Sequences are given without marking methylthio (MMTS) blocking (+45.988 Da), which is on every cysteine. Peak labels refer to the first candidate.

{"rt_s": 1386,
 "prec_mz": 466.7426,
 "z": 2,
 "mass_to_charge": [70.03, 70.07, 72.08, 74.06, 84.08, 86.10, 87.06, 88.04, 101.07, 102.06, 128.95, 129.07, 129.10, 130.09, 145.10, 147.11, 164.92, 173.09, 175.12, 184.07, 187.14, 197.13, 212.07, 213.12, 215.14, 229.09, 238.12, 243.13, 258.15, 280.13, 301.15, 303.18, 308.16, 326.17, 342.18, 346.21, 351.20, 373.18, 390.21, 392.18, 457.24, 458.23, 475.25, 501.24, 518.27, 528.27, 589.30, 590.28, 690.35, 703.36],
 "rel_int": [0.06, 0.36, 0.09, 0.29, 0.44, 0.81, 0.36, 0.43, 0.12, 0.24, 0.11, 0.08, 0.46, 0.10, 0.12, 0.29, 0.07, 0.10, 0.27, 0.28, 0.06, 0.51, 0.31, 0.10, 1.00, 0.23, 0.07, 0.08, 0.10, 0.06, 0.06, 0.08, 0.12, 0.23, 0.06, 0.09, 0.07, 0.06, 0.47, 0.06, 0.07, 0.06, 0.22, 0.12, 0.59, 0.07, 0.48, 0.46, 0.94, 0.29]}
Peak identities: 175.12 (y1), 303.18 (y2), 390.21 (y3), 518.27 (y4), 589.30 (y5), 690.35 (y6), 243.13 (b2), 373.18 (y3-NH3), 501.24 (y4-NH3), 326.17 (b3-H2O), 102.06 (a1), 215.14 (a2), 458.23 (p-NH3 2+), 145.10 (internal TA-CO), 173.09 (internal TA), 301.15 (internal TAQ), 74.06 (imm(T)), 86.10 (imm(L/I)), 101.07 (imm(Q))
Rank 1: EITAQSQR
Estimated confidence: 99%
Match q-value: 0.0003
Species: Saccharomyces cerevisiae
Precursor neutral mass: 931.471 Da
Residues the ladder does not order: E1-I2

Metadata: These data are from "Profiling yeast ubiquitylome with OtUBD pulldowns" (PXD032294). The biological material was derived from Saccharomyces cerevisiae. Yeast grown in YPD to mid-log phase and lysed by cryogrinding with NEM. Lysate was native or urea-denatured, then pulled down with OtUBD or control resin and eluted with glycine pH 2.5. Proteins were MMTS-alkylated, trypsin-digested and analysed by LC-MS/MS on a Q Exactive. Sample conditions: material: whole cell lysate, affinity pulldown eluate; medium: YPD; time: mid-exponential phase. Digestion protease: trypsin. Instrument | Q Exactive.